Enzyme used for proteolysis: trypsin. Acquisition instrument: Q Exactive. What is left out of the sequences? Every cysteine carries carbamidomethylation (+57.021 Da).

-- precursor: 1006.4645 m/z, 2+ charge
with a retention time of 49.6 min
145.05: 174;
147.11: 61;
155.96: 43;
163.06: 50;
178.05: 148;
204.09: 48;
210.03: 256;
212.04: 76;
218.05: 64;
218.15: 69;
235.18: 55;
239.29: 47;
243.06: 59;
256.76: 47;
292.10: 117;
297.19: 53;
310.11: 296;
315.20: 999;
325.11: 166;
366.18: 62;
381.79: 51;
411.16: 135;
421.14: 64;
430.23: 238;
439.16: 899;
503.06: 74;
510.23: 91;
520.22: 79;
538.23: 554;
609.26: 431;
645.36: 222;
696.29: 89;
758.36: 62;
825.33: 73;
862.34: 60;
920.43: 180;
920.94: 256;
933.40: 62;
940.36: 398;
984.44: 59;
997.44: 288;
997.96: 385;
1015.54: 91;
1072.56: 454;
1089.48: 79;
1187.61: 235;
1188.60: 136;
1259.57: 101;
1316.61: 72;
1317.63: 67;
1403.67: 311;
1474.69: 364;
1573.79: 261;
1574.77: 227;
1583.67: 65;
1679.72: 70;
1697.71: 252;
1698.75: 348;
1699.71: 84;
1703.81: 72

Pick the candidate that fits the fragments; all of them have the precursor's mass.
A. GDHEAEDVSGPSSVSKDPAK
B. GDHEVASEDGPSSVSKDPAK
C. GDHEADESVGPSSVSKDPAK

Answer: B

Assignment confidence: 99%
Fragment ions: y1 (147.11); y2 (218.15); y3 (315.20); y4 (430.23); y6 (645.36); y10 (1015.54); y11 (1072.56); y13 (1316.61); y14 (1403.67); y15 (1474.69); y16 (1573.79); y18^2+ (920.43); b3 (310.11); b4 (439.16); b5 (538.23); b6 (609.26); b7 (696.29); b8 (825.33); b9 (940.36); b17 (1697.71); b19^2+ (933.40); y3-H2O (297.19); b3-H2O (292.10); b4-H2O (421.14); b5-H2O (520.22); b17-H2O (1679.72); a4 (411.16); a5 (510.23); precursor-H2O^2+ (997.44); precursor-NH3^2+ (997.96); int. HEV (366.18); y18^2+ isotope (920.94)